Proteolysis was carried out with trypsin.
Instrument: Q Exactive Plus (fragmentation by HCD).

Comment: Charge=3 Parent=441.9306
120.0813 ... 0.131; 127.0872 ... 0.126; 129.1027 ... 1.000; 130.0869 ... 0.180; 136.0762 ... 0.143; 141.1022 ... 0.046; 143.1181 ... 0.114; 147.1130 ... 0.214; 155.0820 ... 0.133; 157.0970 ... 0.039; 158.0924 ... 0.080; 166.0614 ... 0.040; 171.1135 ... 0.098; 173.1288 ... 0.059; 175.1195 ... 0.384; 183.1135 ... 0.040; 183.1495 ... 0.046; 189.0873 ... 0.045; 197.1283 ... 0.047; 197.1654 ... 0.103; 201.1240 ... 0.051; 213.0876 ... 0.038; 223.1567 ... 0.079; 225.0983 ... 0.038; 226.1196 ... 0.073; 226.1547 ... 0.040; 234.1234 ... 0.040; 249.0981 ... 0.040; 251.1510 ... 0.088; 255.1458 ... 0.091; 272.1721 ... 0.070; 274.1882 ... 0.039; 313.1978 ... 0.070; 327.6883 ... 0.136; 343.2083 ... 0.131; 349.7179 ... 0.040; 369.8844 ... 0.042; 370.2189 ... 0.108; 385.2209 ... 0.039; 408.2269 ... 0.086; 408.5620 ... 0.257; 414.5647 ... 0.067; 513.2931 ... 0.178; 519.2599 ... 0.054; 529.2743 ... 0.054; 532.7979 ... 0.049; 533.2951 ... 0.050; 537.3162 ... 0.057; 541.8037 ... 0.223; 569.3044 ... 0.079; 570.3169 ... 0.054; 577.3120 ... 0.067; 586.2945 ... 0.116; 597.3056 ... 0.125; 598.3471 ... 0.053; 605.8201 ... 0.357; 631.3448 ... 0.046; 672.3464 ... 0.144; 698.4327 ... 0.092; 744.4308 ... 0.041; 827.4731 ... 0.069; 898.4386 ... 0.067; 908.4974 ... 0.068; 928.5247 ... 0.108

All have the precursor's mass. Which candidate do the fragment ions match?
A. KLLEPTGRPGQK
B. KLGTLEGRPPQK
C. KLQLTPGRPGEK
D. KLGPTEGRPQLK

Answer: D

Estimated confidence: very high, 99%
Labelled peaks: y1 at 147.1130, y6 at 698.4327, y6++ at 349.7179, y7 at 827.4731, y8 at 928.5247, y9++ at 513.2931, y10++ at 541.8037, y11++ at 598.3471, b10++ at 532.7979, y1-H2O at 129.1027, y1-NH3 at 130.0869, y10-NH3++ at 533.2951, b3-H2O++ at 141.1022